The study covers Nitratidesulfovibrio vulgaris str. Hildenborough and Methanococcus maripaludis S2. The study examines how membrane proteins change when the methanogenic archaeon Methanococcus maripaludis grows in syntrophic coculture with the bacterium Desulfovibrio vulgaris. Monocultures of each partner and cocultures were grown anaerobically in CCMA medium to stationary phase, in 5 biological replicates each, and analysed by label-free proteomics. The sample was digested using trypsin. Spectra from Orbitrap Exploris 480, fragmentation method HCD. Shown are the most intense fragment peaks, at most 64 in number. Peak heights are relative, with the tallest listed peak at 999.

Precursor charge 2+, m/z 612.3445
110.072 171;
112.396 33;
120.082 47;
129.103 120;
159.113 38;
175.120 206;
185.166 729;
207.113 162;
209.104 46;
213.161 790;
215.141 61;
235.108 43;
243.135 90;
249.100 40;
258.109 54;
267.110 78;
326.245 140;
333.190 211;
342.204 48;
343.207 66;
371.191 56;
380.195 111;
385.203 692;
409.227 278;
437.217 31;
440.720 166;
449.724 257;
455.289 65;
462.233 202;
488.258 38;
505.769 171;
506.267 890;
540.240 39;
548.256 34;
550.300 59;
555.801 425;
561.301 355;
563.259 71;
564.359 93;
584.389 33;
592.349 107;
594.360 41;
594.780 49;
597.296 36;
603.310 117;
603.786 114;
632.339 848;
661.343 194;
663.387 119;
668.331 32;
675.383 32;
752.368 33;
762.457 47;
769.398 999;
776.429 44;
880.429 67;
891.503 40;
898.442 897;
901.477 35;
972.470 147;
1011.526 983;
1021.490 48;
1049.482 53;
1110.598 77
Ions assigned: Imm-H 110.072, y1 175.120, a2 185.166, internal HA 209.104, b2 213.161, internal IE-CO 215.141, internal IE 243.135, internal EH-H2O 249.100, internal EH 267.110, b3 326.245, y3 333.190, internal VIE 342.204, internal IEH 380.195, y7++ 385.203, internal EHAV 437.217, y8-H2O++ 440.720, y8++ 449.724, b4 455.289, y4 462.233, y9++ 506.267, y10++ 555.801, y5 561.301, b5 592.349, y6 632.339, b6 663.387, y7-NH3 752.368, b7 762.457, y7 769.398, y8-H2O 880.429, b8 891.503, y8 898.442, y9 1011.526, y10 1110.598
Suggested sequence: IVIEHAVEGTR (99%)
Mods: none
Elemental formula: C53H90N16O17
Calculated monoisotopic mass: 1222.6670 Da
Explained intensity: 81%
Bonds covered: 9 of 10
Source protein: Phosphoheptose isomerase (gmhA, Q72AV1)
Protein's organism: Nitratidesulfovibrio vulgaris